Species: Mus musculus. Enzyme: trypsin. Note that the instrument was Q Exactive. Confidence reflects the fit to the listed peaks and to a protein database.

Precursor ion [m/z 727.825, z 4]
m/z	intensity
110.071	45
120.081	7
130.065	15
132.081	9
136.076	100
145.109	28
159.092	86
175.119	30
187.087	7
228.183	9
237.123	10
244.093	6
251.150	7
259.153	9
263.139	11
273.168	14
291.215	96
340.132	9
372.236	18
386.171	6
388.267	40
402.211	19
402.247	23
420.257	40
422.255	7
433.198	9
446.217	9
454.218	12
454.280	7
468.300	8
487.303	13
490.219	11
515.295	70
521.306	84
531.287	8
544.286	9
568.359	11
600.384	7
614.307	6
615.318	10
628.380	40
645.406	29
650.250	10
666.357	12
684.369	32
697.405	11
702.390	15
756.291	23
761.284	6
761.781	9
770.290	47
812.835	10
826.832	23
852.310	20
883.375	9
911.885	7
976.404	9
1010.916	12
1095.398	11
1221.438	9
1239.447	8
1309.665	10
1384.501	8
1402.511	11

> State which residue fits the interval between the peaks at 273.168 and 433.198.
A gap of 160.030 fits cysteine (C) with carbamidomethylation, residue mass 160.031.

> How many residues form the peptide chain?
Length: 22 residues.

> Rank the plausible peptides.
[iTRAQ4plex]-QC[Carbamidomethyl]GC[Carbamidomethyl]SDQDGSYHLLGESWYTEK[iTRAQ4plex]
Probability correct: 99%

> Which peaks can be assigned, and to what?
| m/z | ion |
|---|---|
| 291.215 | y1 |
| 420.257 | y2 |
| 521.306 | y3 |
| 684.369 | y4 |
| 273.168 | b1 |
| 433.198 | b2 |
| 490.219 | b3 |
| 650.250 | b4 |
| 852.310 | b6 |
| 1095.398 | b8 |
| 1239.447 | b10 |
| 1402.511 | b11 |
| 770.290 | b12^2 |
| 826.832 | b13^2 |
| 883.375 | b14^2 |
| 911.885 | b15^2 |
| 976.404 | b16^2 |
| 402.247 | y2-18 |
| 666.357 | y4-18 |
| 1221.438 | b10-18 |
| 1384.501 | b11-18 |
| 761.284 | b12-18^2 |
| 761.781 | b12-17^2 |
| 1010.916 | b17-18^2 |
| 244.093 | int. DQ |
| 251.150 | int. HL |
| 110.071 | immonium H |
| 136.076 | immonium Y |
| 159.092 | immonium W |
| 145.109 | tag ion |

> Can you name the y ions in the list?
y1, y2, y3 and y4.

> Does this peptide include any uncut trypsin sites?
Count: 0.

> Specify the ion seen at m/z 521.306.
The ion at m/z 521.306 is y3, corresponding to the last 3 residues (TEK), charge 1+.